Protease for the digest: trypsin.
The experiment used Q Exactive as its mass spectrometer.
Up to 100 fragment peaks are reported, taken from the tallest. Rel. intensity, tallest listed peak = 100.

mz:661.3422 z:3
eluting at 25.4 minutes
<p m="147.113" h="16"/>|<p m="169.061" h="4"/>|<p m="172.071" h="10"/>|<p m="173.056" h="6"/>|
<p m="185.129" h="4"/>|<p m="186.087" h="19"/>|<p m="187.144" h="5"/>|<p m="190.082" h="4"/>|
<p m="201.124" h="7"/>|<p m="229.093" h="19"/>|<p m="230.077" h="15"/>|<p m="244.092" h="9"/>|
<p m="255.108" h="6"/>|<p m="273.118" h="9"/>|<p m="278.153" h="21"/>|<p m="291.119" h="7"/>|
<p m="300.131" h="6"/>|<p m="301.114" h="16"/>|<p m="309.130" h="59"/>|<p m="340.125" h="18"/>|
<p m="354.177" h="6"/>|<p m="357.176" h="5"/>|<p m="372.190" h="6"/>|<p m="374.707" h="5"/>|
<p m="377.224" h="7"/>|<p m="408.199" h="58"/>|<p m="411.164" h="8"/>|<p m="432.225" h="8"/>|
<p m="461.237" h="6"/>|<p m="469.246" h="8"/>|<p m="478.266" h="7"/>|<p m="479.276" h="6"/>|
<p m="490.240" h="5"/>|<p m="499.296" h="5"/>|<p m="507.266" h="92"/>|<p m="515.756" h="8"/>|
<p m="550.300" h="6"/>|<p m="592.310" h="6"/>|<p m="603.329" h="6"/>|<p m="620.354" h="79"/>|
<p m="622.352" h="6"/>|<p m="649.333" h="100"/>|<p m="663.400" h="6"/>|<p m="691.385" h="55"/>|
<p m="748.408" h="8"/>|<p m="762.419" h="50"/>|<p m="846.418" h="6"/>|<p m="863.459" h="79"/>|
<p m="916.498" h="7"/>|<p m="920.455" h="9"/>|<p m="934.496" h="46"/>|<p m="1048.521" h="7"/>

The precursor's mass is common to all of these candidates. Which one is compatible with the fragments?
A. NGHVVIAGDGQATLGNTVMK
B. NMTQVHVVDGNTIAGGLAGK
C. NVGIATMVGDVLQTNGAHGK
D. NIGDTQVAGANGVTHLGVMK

A, which is NGHVVIAGDGQATLGNTVMK. Matched b and y ion counts: 20 for A, 2 for B, 3 for C and 5 for D.

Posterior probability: 99%
What each peak is: 649.333: y6, 507.266: b5, 863.459: y8, 620.354: b6, 309.130: b3, 408.199: b4, 691.385: b7, 762.419: y7, 934.496: y9, 278.153: y2, 186.087: int(GQ), 301.114: int(DGQ), 147.113: y1, 230.077: int(GDG), 172.071: b2, 920.455: b10, 244.092: int(AGD), 273.118: int(GNT), 515.756: b11-H2O++, 748.408: b8, 432.225: b9++, 201.124: int(TV), 916.498: y9-H2O, 291.119: b3-H2O, 478.266: y4, 1048.521: b11, 377.224: y3, 592.310: y5, 461.237: y4-NH3, 173.056: int(GD), 846.418: b9-NH3, 255.108: int(GNT-H2O), 372.190: int(GNTV), 603.329: b6-NH3, 357.176: int(IAGD), 374.707: b8++, 490.240: b5-NH3, 185.129: int(IA)